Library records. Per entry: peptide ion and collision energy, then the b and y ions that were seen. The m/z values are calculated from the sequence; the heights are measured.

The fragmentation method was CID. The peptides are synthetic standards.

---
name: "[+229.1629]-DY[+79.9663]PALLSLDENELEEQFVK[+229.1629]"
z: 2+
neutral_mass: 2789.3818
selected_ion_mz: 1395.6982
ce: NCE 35
mz: [475.344,588.227,622.413,685.280,747.388,750.471,756.317,804.901,861.443,869.401,879.514,904.959,982.485,1008.556,1018.043,1053.562,1069.517,1102.088,1121.640,1182.601,1223.603,1250.683,1297.628,1364.726,1426.670,1493.769,1540.713,1608.795,1669.756,1721.880,1782.840,1808.911,1911.883,1921.996]
intensity: [14,24,14,6,3,15,17,3,9,39,20,6,47,16,7,25,5,14,28,12,10,17,66,100,17,40,9,14,10,7,4,23,8,8]
assignment: ["y2","b2","y3","b3","y10++","y4","b4","y11++","y12++","b5","y5","y13++","b6","y6","y15++","y16++","b7","y17++","y7","b8","y18++","y8","b9","y9","b10","y10","b11","y11","b12","y12","b13","y13","b14","y14"]

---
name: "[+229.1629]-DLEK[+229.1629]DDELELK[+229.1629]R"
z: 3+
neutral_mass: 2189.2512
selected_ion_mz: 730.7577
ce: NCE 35
mz: [323.234,345.197,387.755,444.297,458.281,472.794,508.819,530.308,532.377,566.332,587.821,623.846,645.461,652.343,708.885,773.406,774.503,802.475,829.948,866.996,887.588,923.538,944.582,1008.577,1059.609,1131.657,1174.636,1303.678,1545.805]
intensity: [12,8,1,32,4,5,100,28,2,58,49,4,8,13,19,9,4,11,3,3,7,23,3,39,30,10,29,12,3]
assignment: ["y3++","b1","y4++","y5++","b2","b4++","y6++","b5++","y2","y7++","b6++","y8++","y3","b7++","b8++","b9++","y4","y9++","b10++","y10++","y5","y11++","b4","b11++","b5","y7","b6","b7","b9"]

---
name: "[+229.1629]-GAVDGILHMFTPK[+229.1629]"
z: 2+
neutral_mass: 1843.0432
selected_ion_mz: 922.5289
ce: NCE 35
mz: [287.192,358.229,376.276,457.297,473.328,495.276,496.790,562.310,572.324,574.376,629.346,635.844,636.870,686.368,721.445,742.430,743.918,779.437,852.485,855.514,989.544,992.573,1102.628,1123.613,1215.712,1270.682,1272.734,1371.729,1387.760,1468.782,1486.829]
intensity: [4,11,19,10,96,1,4,3,100,23,20,1,4,1,32,40,17,1,32,47,36,32,23,23,3,19,60,16,6,1,3]
assignment: ["b1","b2","y1","b3","y2","y6++","b8++","b9++","b4","y3","b5","b10++","y9++","b11++","y4","b6","y11++","y12++","y5","b7","y6","b8","y7","b9","y8","b10","y9","b11","y10","b12","y11"]

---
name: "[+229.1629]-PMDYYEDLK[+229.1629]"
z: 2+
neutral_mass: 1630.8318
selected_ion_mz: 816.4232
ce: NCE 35
mz: [376.276,458.263,489.360,573.290,587.795,604.387,653.315,733.429,736.354,896.493,899.417,1028.460,1059.556,1143.487,1174.583,1256.571,1305.623]
intensity: [29,8,89,100,5,16,1,10,13,13,8,12,87,88,6,12,3]
assignment: ["y1","b2","y2","b3","y7++","y3","y8++","y4","b4","y5","b5","b6","y6","b7","y7","b8","y8"]

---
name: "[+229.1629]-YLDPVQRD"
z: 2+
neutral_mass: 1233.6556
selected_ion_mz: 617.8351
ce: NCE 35
mz: [290.146,365.180,393.234,418.204,506.318,517.273,551.316,614.326,621.345,718.397,729.353,817.466,842.437,945.524]
intensity: [3,19,60,6,59,6,34,19,100,4,4,14,7,7]
assignment: ["y2","y6++","b1","y3","b2","y4","b7++","y5","b3","b4","y6","b5","y7","b6"]

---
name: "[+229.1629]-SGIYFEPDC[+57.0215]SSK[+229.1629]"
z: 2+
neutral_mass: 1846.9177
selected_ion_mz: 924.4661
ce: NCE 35
mz: [317.202,374.224,376.276,461.729,463.308,487.308,550.340,650.371,710.370,766.369,797.440,825.397,926.482,1023.535,1051.493,1138.562,1198.561,1298.592,1361.625,1385.625,1472.656,1474.708,1531.730]
intensity: [5,13,8,1,8,32,6,40,100,2,44,6,5,1,20,46,27,3,30,2,3,3,7]
assignment: ["b1","b2","y1","y6++","y2","b3","y3","b4","y4","y11++","b5","y5","b6","b7","y7","b8","y8","b9","y9","b10","b11","y10","y11"]

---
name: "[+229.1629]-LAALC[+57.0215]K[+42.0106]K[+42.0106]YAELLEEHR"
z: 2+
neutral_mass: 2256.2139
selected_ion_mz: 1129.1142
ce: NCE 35
mz: [343.254,414.291,441.220,485.328,498.759,570.263,580.291,598.413,665.344,683.347,731.402,750.396,758.443,787.944,796.431,830.412,844.486,886.954,922.472,925.474,928.549,957.991,973.529,996.511,1042.058,1098.654,1159.574,1261.718,1329.680,1332.755,1461.797,1499.785,1574.881,1659.816,1687.965,1772.900,1817.008,1843.937,1914.974,1946.051]
intensity: [13,28,13,36,2,20,2,31,2,59,5,3,15,3,33,9,6,5,3,20,30,8,20,30,18,100,27,18,21,18,18,12,8,12,5,5,3,5,4,5]
assignment: ["b1","b2","y3","b3","y8++","y4","y9++","b4","y10++","y5","b10++","y11++","b5","b11++","y6","y12++","b12++","y13++","y14++","y7","b6","y15++","b14++","y8","b15++","b7","y9","b8","y10","b9","b10","y11","b11","y12","b12","y13","b13","y14","y15","b14"]

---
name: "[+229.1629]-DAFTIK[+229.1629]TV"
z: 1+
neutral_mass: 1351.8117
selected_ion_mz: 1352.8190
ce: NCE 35
mz: [416.234,563.303,576.392,664.350,689.476,777.434,790.524,937.592,1008.629,1134.692,1235.740]
intensity: [2,9,20,15,10,20,22,10,95,100,35]
assignment: ["b2","b3","y3","b4","y4","b5","y5","y6","y7","b6","b7"]

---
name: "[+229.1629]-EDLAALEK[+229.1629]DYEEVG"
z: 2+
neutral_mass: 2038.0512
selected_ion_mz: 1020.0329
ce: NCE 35
mz: [359.213,474.240,534.774,587.324,658.361,664.895,722.408,729.398,783.417,803.940,842.482,868.461,932.983,971.525,982.517,1068.541,1197.584,1310.668,1328.783,1381.705,1443.810,1452.742,1565.826,1680.853]
intensity: [4,29,1,9,13,6,79,13,1,13,10,40,100,15,79,14,12,9,2,12,2,8,18,4]
assignment: ["b1","b2","y7++","b3","b4","b8++","b9++","b5","y12++","b10++","b6","b11++","b12++","b7","b13++","y7","y8","y9","b8","y10","b9","y11","y12","y13"]